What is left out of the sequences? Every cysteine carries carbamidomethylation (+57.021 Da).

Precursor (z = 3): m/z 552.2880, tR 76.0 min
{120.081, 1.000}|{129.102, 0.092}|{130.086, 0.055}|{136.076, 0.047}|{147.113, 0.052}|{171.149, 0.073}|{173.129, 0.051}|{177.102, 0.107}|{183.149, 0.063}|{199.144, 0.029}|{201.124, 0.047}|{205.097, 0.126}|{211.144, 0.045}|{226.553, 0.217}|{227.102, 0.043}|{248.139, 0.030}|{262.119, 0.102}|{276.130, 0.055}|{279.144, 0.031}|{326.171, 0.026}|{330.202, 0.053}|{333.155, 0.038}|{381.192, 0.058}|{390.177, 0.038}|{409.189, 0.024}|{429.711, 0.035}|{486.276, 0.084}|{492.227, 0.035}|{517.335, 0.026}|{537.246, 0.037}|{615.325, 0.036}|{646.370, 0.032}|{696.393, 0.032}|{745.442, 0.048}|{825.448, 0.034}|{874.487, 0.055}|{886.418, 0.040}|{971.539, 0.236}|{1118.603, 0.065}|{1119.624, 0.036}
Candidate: FGGFQFPEVEKLEK
Probability: 99%
Mods: none; Elemental formula: C79H115N17O22; Cleavages seen: 10 of 13; Protein match: ABC-type Fe3+-hydroxamate transport system, periplasmic component (Ferpe_0795, H9UBL8); Location: 104-117; Measured neutral mass: 1653.842 Da
Peak assignments: 147.11 y1, 517.34 y4, 646.37 y5, 745.44 y6, 874.49 y7, 971.54 y8, 486.28 y8++, 1118.60 y9, 205.10 b2, 262.12 b3, 409.19 b4, 537.25 b5, 129.10 y1-H2O, 130.09 y1-NH3, 615.33 y10-NH3++, 177.10 a2, 381.19 a4, 227.10 internal PE, 326.17 internal PEV, 333.16 internal GFQ, 390.18 internal GGFQ, 696.39 internal PEVEKL, 120.08 imm(F)

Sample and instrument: Organism: Fervidobacterium pennivorans DSM 9078. Sample conditions: strain: DSM 9078; genome: CP003260. Proteolysis was carried out with trypsin. The measurements were made on Orbitrap Exploris 480.